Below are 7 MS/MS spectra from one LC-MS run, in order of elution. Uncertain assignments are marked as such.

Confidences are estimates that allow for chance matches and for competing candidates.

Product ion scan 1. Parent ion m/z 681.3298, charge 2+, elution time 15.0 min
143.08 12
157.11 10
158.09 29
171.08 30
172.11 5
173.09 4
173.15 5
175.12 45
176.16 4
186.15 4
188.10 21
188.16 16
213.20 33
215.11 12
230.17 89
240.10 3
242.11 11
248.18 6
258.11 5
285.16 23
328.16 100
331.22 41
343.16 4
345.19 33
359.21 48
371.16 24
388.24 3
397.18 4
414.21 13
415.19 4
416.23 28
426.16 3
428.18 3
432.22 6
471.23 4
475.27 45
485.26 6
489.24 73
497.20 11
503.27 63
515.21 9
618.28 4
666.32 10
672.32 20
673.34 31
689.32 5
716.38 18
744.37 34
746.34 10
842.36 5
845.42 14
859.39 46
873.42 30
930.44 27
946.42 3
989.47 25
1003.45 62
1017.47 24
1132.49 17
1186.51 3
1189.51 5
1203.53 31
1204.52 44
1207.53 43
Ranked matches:
  (+229.16)-EGSP(+15.99)GAEGSP(+15.99)GR: likely, 75%
Fragment matches:
143.08 12 internal P(+15.99)G-CO
157.11 10 y1-H2O
158.09 29 y1-NH3
171.08 30 internal P(+15.99)G
172.11 5 n/a
173.09 4 n/a
173.15 5 n/a
175.12 45 y1
176.16 4 n/a
186.15 4 n/a
188.10 21 n/a
188.16 16 n/a
213.20 33 n/a
215.11 12 y2-NH3
230.17 89 intact tag
240.10 3 internal GSP(+15.99)-H2O
242.11 11 internal P(+15.99)GA
248.18 6 n/a
258.11 5 internal GSP(+15.99)
285.16 23 n/a
328.16 100 y3-NH3
331.22 41 a1
343.16 4 n/a
345.19 33 y3
359.21 48 b1
371.16 24 internal P(+15.99)GAE
388.24 3 a2
397.18 4 n/a
414.21 13 y4-H2O
415.19 4 y4-NH3
416.23 28 b2
426.16 3 n/a
428.18 3 internal P(+15.99)GAEG
432.22 6 y4
471.23 4 y5-H2O
475.27 45 a3
485.26 6 b3-H2O
489.24 73 y5
497.20 11 n/a
503.27 63 b3
515.21 9 internal P(+15.99)GAEGS
618.28 4 y6
666.32 10 n/a
672.32 20 p-H2O^2
673.34 31 b5
689.32 5 y7
716.38 18 a6
744.37 34 b6
746.34 10 y8
842.36 5 y9-NH3
845.42 14 a7
859.39 46 y9
873.42 30 b7
930.44 27 b8
946.42 3 y10
989.47 25 a9
1003.45 62 y11
1017.47 24 b9
1132.49 17 n/a
1186.51 3 n/a
1189.51 5 n/a
1203.53 31 n/a
1204.52 44 n/a
1207.53 43 n/a

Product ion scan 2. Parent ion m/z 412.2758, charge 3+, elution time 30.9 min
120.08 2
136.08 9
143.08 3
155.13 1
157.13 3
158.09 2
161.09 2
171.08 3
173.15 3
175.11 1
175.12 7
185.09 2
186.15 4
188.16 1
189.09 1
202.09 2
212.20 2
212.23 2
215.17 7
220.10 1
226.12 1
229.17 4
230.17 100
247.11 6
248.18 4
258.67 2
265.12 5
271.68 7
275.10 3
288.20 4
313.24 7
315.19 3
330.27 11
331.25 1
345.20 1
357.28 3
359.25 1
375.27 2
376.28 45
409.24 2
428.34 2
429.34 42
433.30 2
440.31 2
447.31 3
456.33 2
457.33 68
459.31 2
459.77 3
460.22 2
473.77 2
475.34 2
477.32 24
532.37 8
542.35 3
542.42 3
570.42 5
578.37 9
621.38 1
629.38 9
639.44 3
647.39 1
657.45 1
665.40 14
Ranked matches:
  K(+229.16)VISTTK(+229.16): probable, 85%
Modified residues: a TMT 6/10/11-plex tag on K1 and a TMT 6/10/11-plex tag on K7; Calculated monoisotopic mass: 1233.8062 Da; Order taken from the database: K1-V2
Fragment matches:
120.08 2 n/a
136.08 9 n/a
143.08 3 n/a
155.13 1 n/a
157.13 3 n/a
158.09 2 n/a
161.09 2 internal ST-CO
171.08 3 internal ST-H2O
173.15 3 n/a
175.11 1 n/a
175.12 7 n/a
185.09 2 n/a
186.15 4 n/a
188.16 1 n/a
189.09 1 internal ST
202.09 2 n/a
212.20 2 n/a
212.23 2 n/a
215.17 7 n/a
220.10 1 n/a
226.12 1 n/a
229.17 4 n/a
230.17 100 intact tag
247.11 6 n/a
248.18 4 n/a
258.67 2 n/a
265.12 5 n/a
271.68 7 n/a
275.10 3 n/a
288.20 4 n/a
313.24 7 n/a
315.19 3 n/a
330.27 11 a1
331.25 1 n/a
345.20 1 n/a
357.28 3 n/a
359.25 1 y1-NH3
375.27 2 n/a
376.28 45 y1
409.24 2 n/a
428.34 2 n/a
429.34 42 a2
433.30 2 n/a
440.31 2 b2-NH3
447.31 3 n/a
456.33 2 n/a
457.33 68 b2
459.31 2 y2-H2O
459.77 3 n/a
460.22 2 n/a
473.77 2 n/a
475.34 2 n/a
477.32 24 y2
532.37 8 n/a
542.35 3 n/a
542.42 3 a3
570.42 5 b3
578.37 9 y3
621.38 1 n/a
629.38 9 n/a
639.44 3 b4-H2O
647.39 1 y4-H2O
657.45 1 b4
665.40 14 y4

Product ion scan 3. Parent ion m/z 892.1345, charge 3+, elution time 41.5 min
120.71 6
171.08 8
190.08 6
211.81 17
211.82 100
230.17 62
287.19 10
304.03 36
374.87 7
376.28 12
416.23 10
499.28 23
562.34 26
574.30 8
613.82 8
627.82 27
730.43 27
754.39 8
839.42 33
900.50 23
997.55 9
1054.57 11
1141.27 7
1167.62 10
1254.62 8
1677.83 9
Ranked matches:
  (+229.16)-GETGPAGRP(+15.99)GEVGPP(+15.99)GPP(+15.99)GPAGEK(+229.16): unlikely, 35%
Fragment matches:
120.71 6 n/a
171.08 8 internal P(+15.99)G
190.08 6 n/a
211.81 17 n/a
211.82 100 n/a
230.17 62 intact tag
287.19 10 b1
304.03 36 n/a
374.87 7 n/a
376.28 12 y1
416.23 10 b2
499.28 23 y8^2
562.34 26 y3
574.30 8 b4
613.82 8 n/a
627.82 27 b11^2
730.43 27 y5
754.39 8 b14^2
839.42 33 b16^2
900.50 23 y7
997.55 9 y8
1054.57 11 y9
1141.27 7 n/a
1167.62 10 y10
1254.62 8 b11
1677.83 9 b16

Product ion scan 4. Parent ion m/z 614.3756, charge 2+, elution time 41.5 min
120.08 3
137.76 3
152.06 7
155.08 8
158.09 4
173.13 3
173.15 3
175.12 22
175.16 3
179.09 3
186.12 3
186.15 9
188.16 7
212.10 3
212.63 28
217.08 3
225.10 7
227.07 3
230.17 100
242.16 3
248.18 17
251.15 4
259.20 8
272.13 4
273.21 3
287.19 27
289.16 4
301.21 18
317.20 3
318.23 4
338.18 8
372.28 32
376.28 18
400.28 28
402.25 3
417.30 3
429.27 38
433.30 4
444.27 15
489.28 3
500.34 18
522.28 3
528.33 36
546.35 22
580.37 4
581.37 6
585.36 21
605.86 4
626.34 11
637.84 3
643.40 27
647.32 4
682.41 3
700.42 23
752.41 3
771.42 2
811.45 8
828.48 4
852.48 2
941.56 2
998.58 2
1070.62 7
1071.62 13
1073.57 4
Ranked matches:
  (+229.16)-GLQGPP(+15.99)GK(+229.16): probable, 90%
Modified residues: a TMT 6/10/11-plex tag on the N-terminus, oxidation on P6 and a TMT 6/10/11-plex tag on K8; Calculated monoisotopic mass: 1226.7389 Da; Order taken from the database: none
Fragment matches:
120.08 3 n/a
137.76 3 n/a
152.06 7 n/a
155.08 8 internal GP
158.09 4 n/a
173.13 3 n/a
173.15 3 n/a
175.12 22 n/a
175.16 3 n/a
179.09 3 n/a
186.12 3 n/a
186.15 9 n/a
188.16 7 n/a
212.10 3 n/a
212.63 28 n/a
217.08 3 n/a
225.10 7 n/a
227.07 3 n/a
230.17 100 intact tag
242.16 3 n/a
248.18 17 n/a
251.15 4 n/a
259.20 8 a1
272.13 4 n/a
273.21 3 n/a
287.19 27 b1
289.16 4 n/a
301.21 18 n/a
317.20 3 n/a
318.23 4 n/a
338.18 8 n/a
372.28 32 a2
376.28 18 y1
400.28 28 b2
402.25 3 n/a
417.30 3 n/a
429.27 38 n/a
433.30 4 y2
444.27 15 n/a
489.28 3 n/a
500.34 18 a3
522.28 3 n/a
528.33 36 b3
546.35 22 y3
580.37 4 n/a
581.37 6 n/a
585.36 21 b4
605.86 4 p-NH3^2
626.34 11 n/a
637.84 3 n/a
643.40 27 y4
647.32 4 n/a
682.41 3 b5
700.42 23 y5
752.41 3 n/a
771.42 2 n/a
811.45 8 y6-NH3
828.48 4 y6
852.48 2 b7
941.56 2 y7
998.58 2 n/a
1070.62 7 n/a
1071.62 13 n/a
1073.57 4 n/a

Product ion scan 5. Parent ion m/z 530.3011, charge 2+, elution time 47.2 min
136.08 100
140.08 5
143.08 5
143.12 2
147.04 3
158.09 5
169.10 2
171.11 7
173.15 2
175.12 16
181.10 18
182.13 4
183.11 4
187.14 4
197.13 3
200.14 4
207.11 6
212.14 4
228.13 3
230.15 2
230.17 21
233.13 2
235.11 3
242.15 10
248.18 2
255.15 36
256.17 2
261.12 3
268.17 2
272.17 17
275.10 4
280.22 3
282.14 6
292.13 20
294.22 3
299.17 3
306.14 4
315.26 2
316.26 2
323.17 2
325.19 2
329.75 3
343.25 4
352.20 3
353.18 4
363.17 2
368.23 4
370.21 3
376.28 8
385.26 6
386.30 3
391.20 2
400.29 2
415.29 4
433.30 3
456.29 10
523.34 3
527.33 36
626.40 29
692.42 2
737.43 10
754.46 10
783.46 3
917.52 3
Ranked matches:
  AAYQVAALPR: confident, 99%
Modified residues: none; Calculated monoisotopic mass: 1058.5873 Da; Order taken from the database: none
Fragment matches:
136.08 100 imm(Y)
140.08 5 n/a
143.08 5 b2
143.12 2 internal VA-CO
147.04 3 n/a
158.09 5 y1-NH3
169.10 2 n/a
171.11 7 internal VA
173.15 2 n/a
175.12 16 y1
181.10 18 n/a
182.13 4 n/a
183.11 4 n/a
187.14 4 n/a
197.13 3 n/a
200.14 4 internal QV-CO
207.11 6 internal AY-CO
212.14 4 n/a
228.13 3 internal QV
230.15 2 n/a
230.17 21 n/a
233.13 2 n/a
235.11 3 internal AY
242.15 10 internal VAA
248.18 2 n/a
255.15 36 y2-NH3
256.17 2 internal AAL
261.12 3 n/a
268.17 2 n/a
272.17 17 y2
275.10 4 n/a
280.22 3 n/a
282.14 6 n/a
292.13 20 internal YQ
294.22 3 n/a
299.17 3 internal QVA
306.14 4 b3
315.26 2 n/a
316.26 2 n/a
323.17 2 n/a
325.19 2 n/a
329.75 3 n/a
343.25 4 n/a
352.20 3 n/a
353.18 4 n/a
363.17 2 internal AYQ
368.23 4 y3-NH3
370.21 3 internal QVAA
376.28 8 n/a
385.26 6 y3
386.30 3 n/a
391.20 2 internal YQV
400.29 2 n/a
415.29 4 n/a
433.30 3 n/a
456.29 10 y4
523.34 3 n/a
527.33 36 y5
626.40 29 y6
692.42 2 n/a
737.43 10 y7-NH3
754.46 10 y7
783.46 3 n/a
917.52 3 y8

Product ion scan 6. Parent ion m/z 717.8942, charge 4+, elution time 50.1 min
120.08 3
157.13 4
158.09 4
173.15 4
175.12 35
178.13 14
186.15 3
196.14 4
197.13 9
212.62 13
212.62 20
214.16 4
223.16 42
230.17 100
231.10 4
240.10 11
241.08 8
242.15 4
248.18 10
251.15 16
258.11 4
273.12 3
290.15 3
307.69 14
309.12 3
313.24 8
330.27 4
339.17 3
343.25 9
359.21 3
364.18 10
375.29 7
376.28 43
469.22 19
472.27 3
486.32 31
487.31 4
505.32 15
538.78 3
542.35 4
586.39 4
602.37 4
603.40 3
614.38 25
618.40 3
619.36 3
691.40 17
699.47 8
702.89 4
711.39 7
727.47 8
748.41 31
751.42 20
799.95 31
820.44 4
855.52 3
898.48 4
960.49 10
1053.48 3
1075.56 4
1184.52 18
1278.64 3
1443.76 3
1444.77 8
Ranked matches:
  K(+229.16)QQLQEQSAPPSK(+229.16)PDGQLQFR: possible, 60%
  (+229.16)-KQQLQEQSAPPSK(+229.16)PDGQLQFR: unlikely, 30%
These differ only in where the modification sits.
Fragment matches (top candidate):
120.08 3 imm(F)
157.13 4 n/a
158.09 4 y1-NH3
173.15 4 n/a
175.12 35 y1
178.13 14 n/a
186.15 3 n/a
196.14 4 n/a
197.13 9 n/a
212.62 13 n/a
212.62 20 n/a
214.16 4 n/a
223.16 42 n/a
230.17 100 intact tag
231.10 4 n/a
240.10 11 n/a
241.08 8 n/a
242.15 4 n/a
248.18 10 n/a
251.15 16 n/a
258.11 4 n/a
273.12 3 n/a
290.15 3 n/a
307.69 14 b3^2
309.12 3 n/a
313.24 8 n/a
330.27 4 a1
339.17 3 n/a
343.25 9 n/a
359.21 3 n/a
364.18 10 n/a
375.29 7 n/a
376.28 43 n/a
469.22 19 n/a
472.27 3 n/a
486.32 31 b2
487.31 4 n/a
505.32 15 n/a
538.78 3 n/a
542.35 4 internal PSK(+229.16)
586.39 4 a3
602.37 4 n/a
603.40 3 n/a
614.38 25 b3
618.40 3 n/a
619.36 3 n/a
691.40 17 n/a
699.47 8 a4
702.89 4 y10^2
711.39 7 n/a
727.47 8 b4
748.41 31 y6
751.42 20 y11^2
799.95 31 y12^2
820.44 4 n/a
855.52 3 b5
898.48 4 n/a
960.49 10 y8
1053.48 3 n/a
1075.56 4 n/a
1184.52 18 n/a
1278.64 3 n/a
1443.76 3 n/a
1444.77 8 n/a

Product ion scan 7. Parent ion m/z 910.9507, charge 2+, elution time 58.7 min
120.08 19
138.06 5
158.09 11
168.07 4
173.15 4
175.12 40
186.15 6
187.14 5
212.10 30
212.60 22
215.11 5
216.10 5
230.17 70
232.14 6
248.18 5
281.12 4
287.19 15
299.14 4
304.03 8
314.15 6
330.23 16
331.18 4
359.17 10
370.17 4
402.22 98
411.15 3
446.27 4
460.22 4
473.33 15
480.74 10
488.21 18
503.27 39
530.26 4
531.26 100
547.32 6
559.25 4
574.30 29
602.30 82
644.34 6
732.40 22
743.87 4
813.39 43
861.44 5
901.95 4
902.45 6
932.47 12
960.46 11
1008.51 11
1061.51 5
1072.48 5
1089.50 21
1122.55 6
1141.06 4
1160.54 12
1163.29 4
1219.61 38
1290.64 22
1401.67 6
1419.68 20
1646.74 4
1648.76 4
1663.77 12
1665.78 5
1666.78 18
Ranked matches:
  (+229.16)-GDEAPNFEANTTIGR: confident, 99%
Modified residues: a TMT 6/10/11-plex tag on the N-terminus; Calculated monoisotopic mass: 1819.8903 Da; Order taken from the database: T12-I13
Fragment matches:
120.08 19 imm(F)
138.06 5 n/a
158.09 11 y1-NH3
168.07 4 n/a
173.15 4 n/a
175.12 40 y1
186.15 6 n/a
187.14 5 n/a
212.10 30 internal PN
212.60 22 n/a
215.11 5 y2-NH3
216.10 5 internal NT
230.17 70 intact tag
232.14 6 y2
248.18 5 n/a
281.12 4 n/a
287.19 15 b1
299.14 4 n/a
304.03 8 n/a
314.15 6 n/a
330.23 16 n/a
331.18 4 n/a
359.17 10 internal PNF
370.17 4 n/a
402.22 98 b2
411.15 3 n/a
446.27 4 y4
460.22 4 n/a
473.33 15 n/a
480.74 10 n/a
488.21 18 internal PNFE
503.27 39 a3
530.26 4 n/a
531.26 100 b3
547.32 6 y5
559.25 4 internal PNFEA
574.30 29 a4
602.30 82 b4
644.34 6 y6-NH3
732.40 22 y7
743.87 4 n/a
813.39 43 b6
861.44 5 y8
901.95 4 p-H2O^2
902.45 6 p-NH3^2
932.47 12 a7
960.46 11 b7
1008.51 11 y9
1061.51 5 a8
1072.48 5 b8-NH3
1089.50 21 b8
1122.55 6 y10
1141.06 4 n/a
1160.54 12 b9
1163.29 4 n/a
1219.61 38 y11
1290.64 22 y12
1401.67 6 y13-H2O
1419.68 20 y13
1646.74 4 n/a
1648.76 4 n/a
1663.77 12 n/a
1665.78 5 n/a
1666.78 18 n/a

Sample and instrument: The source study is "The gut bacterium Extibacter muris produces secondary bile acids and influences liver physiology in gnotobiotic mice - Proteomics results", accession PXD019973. Organism: Mus musculus. Recorded for this sample: material: liver. The peptides come from proteins digested with trypsin. Acquisition instrument: Q Exactive HF.